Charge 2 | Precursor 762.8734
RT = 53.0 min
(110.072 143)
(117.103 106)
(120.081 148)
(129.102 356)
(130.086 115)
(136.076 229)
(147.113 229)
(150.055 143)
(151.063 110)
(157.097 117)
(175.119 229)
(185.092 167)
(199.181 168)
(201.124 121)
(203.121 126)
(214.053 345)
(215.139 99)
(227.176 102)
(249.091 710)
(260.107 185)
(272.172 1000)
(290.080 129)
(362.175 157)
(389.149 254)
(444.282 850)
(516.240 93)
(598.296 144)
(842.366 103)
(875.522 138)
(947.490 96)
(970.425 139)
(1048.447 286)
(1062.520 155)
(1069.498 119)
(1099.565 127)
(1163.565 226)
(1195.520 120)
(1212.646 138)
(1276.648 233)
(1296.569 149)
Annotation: 129.102 [y1-H2O+], 130.086 [y1-NH3+], 147.113 [y1+], 185.092 [b2-CH4SO+], 249.091 [b2+], 362.175 [b3+], 444.282 [y4+], 947.490 [y8+], 1062.520 [y9+], 1099.565 [y10-CH4SO+], 1163.565 [y10+], 1212.646 [y11-CH4SO+], 1276.648 [y11+]
Possible sequences:
#1 TM(+15.99)LTDM(+15.99)DQLPSIK | 0.90
Mods: oxidation on M2 and oxidation on M6 | Precursor mass error: +7.3 ppm | Backbone bonds with an ion: 6 of 12 | Species: Nasonia vitripennis | Observed mass: 1523.732 Da | Order not shown by the fragments: T1-M2, M6-L9, P10-I12

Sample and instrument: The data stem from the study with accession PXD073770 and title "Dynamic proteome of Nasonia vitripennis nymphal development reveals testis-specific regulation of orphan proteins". Organism(s): Nasonia vitripennis. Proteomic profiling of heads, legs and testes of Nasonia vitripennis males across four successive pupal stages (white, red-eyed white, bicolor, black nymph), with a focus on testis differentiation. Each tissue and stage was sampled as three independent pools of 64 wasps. The proteins had been digested by trypsin. Source instrument: Q Exactive HF.